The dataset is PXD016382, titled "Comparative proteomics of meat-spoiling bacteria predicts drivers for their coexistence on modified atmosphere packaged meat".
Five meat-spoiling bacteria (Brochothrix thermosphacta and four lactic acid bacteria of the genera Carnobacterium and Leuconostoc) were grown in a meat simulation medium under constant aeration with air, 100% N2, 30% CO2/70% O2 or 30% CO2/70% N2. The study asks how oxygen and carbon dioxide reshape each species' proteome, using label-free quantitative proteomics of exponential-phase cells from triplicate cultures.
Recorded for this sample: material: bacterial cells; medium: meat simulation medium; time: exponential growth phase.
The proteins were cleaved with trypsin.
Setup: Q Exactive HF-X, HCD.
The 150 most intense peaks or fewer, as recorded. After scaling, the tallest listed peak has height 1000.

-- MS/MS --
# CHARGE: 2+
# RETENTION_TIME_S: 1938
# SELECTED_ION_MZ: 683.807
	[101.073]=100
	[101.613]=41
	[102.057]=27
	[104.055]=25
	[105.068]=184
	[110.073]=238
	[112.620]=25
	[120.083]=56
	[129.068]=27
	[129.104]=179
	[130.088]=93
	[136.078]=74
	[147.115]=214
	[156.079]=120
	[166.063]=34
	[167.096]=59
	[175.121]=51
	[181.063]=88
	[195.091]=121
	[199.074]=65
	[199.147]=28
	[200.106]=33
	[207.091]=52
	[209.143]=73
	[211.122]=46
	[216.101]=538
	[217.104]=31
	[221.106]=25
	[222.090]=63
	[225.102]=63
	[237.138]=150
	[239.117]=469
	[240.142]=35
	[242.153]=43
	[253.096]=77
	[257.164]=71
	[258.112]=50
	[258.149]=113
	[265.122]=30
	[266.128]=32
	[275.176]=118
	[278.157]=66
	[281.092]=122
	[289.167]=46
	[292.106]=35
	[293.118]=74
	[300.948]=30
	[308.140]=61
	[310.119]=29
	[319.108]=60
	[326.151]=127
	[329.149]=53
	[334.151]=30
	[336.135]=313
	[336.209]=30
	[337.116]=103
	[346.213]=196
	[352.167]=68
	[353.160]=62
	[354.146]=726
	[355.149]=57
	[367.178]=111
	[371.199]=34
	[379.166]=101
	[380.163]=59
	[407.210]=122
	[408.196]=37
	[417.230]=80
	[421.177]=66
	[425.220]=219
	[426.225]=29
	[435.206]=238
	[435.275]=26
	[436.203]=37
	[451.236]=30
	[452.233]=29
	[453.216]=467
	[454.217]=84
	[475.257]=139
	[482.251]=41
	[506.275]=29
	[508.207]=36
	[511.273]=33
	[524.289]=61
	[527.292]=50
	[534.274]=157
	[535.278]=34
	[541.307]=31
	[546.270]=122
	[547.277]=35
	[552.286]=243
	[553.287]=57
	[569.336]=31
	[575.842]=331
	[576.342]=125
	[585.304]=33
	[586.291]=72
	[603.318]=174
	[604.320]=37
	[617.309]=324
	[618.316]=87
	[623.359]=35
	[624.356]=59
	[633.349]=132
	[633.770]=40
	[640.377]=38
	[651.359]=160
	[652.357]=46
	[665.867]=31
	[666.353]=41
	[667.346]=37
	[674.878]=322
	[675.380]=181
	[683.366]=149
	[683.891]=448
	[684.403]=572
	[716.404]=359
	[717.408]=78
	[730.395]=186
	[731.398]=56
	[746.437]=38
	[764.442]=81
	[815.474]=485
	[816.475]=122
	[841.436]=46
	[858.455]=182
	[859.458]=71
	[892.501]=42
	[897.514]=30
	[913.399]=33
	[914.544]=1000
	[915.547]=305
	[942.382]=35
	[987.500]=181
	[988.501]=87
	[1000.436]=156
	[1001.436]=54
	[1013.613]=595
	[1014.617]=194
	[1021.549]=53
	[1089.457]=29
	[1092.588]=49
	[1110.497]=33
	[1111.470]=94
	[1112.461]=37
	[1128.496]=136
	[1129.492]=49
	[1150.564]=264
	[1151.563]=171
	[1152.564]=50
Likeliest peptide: THQSMDNAGFMK (strong)
PTMs: none | Chemical formula: C56H87N17O19S2 | Monoisotopic mass: 1365.5806 Da | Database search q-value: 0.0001 | Order not fixed by the main ion series: T1-H2, M5-A8
Peak assignments: y1 (147.115); y2 (278.157); y4 (482.251); y8 (913.399); y9 (1000.436); y10 (1128.496); b2 (239.117); b3 (367.178); b9 (942.382); b10 (1089.457); y1-H2O (129.104); y1-NH3 (130.088); y3-NH3 (408.196); y10-NH3 (1111.470); b2-H2O (221.106); b4-H2O (436.203); a2 (211.122); imm. Q (101.073); imm. M (104.055); imm. H (110.073); imm. F (120.083); y9 iso1 (1001.436); y10 iso1 (1129.492)